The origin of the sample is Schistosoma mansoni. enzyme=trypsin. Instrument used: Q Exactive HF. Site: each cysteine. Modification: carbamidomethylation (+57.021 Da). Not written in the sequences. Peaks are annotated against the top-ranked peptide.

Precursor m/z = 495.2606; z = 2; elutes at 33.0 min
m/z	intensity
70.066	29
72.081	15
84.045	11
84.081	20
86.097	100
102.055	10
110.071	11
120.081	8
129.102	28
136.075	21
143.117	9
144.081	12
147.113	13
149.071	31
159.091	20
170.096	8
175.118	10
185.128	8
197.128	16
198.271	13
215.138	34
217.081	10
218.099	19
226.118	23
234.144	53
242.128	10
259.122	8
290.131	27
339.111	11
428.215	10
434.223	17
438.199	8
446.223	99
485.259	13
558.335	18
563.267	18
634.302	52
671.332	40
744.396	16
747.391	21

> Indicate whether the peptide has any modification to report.
No, nothing to report.

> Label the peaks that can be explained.
* 147.113 = y1 +K
* 234.144 = y2 +S
* 434.223 = y4 +AE
* 563.267 = y5 +E
* 634.302 = y6 +A
* 747.391 = y7 +L
* 129.102 = y1-H2O
* 102.055 = a1
* 215.138 = a2
* 84.045 = imm E-H2O
* 84.081 = imm K-NH3
* 86.097 = imm L/I

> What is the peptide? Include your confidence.
ELLAEAESK, probability 0.99

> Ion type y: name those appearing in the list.
y1, y2, y4, y5, y6 and y7.